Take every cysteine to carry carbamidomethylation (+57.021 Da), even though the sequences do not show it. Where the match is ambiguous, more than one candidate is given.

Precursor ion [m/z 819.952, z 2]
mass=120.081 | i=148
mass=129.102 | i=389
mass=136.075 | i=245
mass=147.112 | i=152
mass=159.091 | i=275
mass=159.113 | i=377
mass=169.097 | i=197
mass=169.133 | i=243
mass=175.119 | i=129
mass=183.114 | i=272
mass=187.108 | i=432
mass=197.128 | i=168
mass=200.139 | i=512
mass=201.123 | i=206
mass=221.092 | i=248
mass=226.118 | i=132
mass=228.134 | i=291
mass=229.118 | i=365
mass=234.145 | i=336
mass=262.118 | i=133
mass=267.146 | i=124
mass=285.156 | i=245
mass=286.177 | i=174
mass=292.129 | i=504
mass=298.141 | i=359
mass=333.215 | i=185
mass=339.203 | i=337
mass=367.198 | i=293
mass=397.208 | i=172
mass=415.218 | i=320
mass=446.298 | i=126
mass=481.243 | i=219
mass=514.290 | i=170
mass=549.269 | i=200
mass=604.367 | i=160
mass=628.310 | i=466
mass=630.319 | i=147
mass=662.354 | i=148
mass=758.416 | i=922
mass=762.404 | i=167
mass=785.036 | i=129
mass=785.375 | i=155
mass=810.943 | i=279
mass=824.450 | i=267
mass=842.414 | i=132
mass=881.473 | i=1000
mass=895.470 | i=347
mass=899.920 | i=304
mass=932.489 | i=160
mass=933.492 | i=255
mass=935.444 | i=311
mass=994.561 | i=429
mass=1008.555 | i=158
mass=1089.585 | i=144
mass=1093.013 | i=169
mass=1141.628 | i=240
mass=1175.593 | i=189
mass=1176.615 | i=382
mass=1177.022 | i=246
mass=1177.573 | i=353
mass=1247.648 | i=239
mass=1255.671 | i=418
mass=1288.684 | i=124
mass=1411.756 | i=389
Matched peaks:
| m/z | ion |
|---|---|
| 147.112 | y1 +K |
| 234.145 | y2 +S |
| 333.215 | y3 +V |
| 446.298 | y4 +L |
| 604.367 | y6 +SA |
| 824.450 | y8 +GY |
| 881.473 | y9 +G |
| 994.561 | y10 +L |
| 1141.628 | y11 +F |
| 1255.671 | y12 +N |
| 1411.756 | y14 +GV |
| 228.134 | b2 +QV |
| 285.156 | b3 +G |
| 758.416 | b7 |
| 129.102 | y1-H2O |
| 267.146 | b3-H2O |
| 367.198 | b4-NH3 |
| 481.243 | b5-NH3 |
| 628.310 | b6-NH3 |
| 1175.593 | b12-H2O |
| 200.139 | a2 |
| 810.943 | precursor-H2O++ |
| 159.113 | VS-CO internal |
| 169.097 | VS-H2O internal |
| 187.108 | VS internal |
| 221.092 | GY internal |
| 262.118 | NF internal |
| 120.081 | immonium F |
| 136.075 | immonium Y |
Hits:
* QVGVNFLGGYSALVSK (0.99)
Calculated monoisotopic mass: 1637.8777 Da; Bonds covered: 12 of 15; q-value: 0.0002; Protein: UPF0210 protein ANACAC_01812 (ANACAC_01812, B0ME19); Measured neutral mass: 1637.889 Da; Order not shown by the fragments: Q1-V2, G9-Y10, S11-A12

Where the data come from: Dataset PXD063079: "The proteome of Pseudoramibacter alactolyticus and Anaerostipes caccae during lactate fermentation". Species in the dataset: Anaerostipes caccae and Pseudoramibacter alactolyticus. Sample details: material: cells; time: mid-exponential phase. The proteins underwent trypsin digestion. Setup: Q Exactive, HCD.